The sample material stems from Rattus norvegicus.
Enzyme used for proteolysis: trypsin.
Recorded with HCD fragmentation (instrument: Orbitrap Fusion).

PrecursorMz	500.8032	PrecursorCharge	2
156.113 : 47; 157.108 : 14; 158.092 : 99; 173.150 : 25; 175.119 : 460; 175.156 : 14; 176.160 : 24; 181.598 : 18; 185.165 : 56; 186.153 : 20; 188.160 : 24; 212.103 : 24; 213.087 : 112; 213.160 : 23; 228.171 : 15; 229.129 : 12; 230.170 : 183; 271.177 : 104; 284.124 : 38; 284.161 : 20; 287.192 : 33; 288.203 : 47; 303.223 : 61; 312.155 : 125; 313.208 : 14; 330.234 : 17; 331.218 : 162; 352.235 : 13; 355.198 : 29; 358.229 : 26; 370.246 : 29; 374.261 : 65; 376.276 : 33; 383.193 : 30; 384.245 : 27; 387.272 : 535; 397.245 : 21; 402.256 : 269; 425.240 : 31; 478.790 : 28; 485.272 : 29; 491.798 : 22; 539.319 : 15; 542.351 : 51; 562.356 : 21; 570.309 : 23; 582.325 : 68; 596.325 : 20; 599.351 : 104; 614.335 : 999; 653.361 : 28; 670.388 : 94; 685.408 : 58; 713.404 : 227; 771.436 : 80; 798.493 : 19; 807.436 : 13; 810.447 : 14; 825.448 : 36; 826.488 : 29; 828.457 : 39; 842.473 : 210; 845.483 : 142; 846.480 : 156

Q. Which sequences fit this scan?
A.
#1 [+229.1629]-TAPDVLR [0.90]

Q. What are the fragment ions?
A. y1-H2O+ 157.108, y1-NH3+ 158.092, y1+ 175.119, internal VL-CO 185.165, internal PD 213.087, internal VL 213.160, whole tag 230.170, y2-NH3+ 271.177, internal APD 284.124, y2+ 288.203, a1+ 303.223, internal PDV 312.155, b1+ 331.218, y3-NH3+ 370.246, a2+ 374.261, internal APDV 383.193, b2-H2O+ 384.245, y3+ 387.272, b2+ 402.256, internal PDVL 425.240, y4-NH3+ 485.272, prec-H2O++ 491.798, y5-NH3+ 582.325, b4-H2O+ 596.325, y5+ 599.351, b4+ 614.335, y6-NH3+ 653.361, y6+ 670.388, a5+ 685.408, b5+ 713.404, a6+ 798.493, b6+ 826.488